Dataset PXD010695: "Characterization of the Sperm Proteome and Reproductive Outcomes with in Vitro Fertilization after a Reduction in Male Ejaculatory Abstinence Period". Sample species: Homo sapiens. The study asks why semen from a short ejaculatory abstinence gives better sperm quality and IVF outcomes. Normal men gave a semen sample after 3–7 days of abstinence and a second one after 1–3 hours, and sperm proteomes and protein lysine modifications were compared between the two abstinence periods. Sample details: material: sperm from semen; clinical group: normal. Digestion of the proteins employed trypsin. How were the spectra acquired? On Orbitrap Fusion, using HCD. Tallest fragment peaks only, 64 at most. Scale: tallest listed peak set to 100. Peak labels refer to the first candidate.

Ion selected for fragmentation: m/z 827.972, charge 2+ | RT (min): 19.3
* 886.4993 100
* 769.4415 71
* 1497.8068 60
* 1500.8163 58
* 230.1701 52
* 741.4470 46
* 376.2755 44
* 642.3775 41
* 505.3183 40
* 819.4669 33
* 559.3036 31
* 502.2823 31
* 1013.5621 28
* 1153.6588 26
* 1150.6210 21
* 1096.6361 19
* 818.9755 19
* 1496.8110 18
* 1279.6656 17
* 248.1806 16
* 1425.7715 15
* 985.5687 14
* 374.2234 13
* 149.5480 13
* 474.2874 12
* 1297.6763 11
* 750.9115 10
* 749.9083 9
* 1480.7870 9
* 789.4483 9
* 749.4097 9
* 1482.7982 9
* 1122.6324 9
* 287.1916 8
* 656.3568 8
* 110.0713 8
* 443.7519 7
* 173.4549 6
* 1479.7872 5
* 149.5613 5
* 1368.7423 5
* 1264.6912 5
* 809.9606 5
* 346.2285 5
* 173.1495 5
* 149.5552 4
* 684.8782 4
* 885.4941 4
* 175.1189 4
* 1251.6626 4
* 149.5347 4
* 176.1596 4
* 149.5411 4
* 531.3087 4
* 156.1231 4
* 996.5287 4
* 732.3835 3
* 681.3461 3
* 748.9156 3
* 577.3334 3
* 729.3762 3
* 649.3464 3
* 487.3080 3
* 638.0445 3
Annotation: 376.2755: y1+ +K[TMT6plex]; 505.3183: y2+ +E; 642.3775: y3+ +H; 789.4483: y4+ +F; 886.4993: y5+ +P; 443.7519: y5++; 1096.6361: y7+ +PL; 1153.6588: y8+ +G; 577.3334: y8++; 1368.7423: y10+ +SQ; 684.8782: y10++; 287.1916: b1+ +[TMT6plex]-G; 374.2234: b2+ +S; 502.2823: b3+ +Q; 559.3036: b4+ +G; 656.3568: b5+ +P; 769.4415: b6+ +L; 1013.5621: b8+ +PF; 1150.6210: b9+ +H; 1279.6656: b10+ +E; 487.3080: y2-H2O+; 1264.6912: y9-NH3+; 996.5287: b8-NH3+; 346.2285: a2+; 474.2874: a3+; 531.3087: a4+; 741.4470: a6+; 985.5687: a8+; 1122.6324: a9+; 1251.6626: a10+; 110.0713: imm. H; 230.1701: cleaved tag
Peptide matches:
  [TMT6plex]-GSQGPLPFHEK[TMT6plex]	99%
Modifications: a TMT 6/10/11-plex tag on the N-terminus and a TMT 6/10/11-plex tag on K11; Calculated monoisotopic mass: 1653.9244 Da; Intensity explained: 65%; Protein: Mitochondrial dicarboxylate carrier (SLC25A10, Q9UBX3); Precursor neutral mass: 1653.929 Da; Stretches of unproven order: none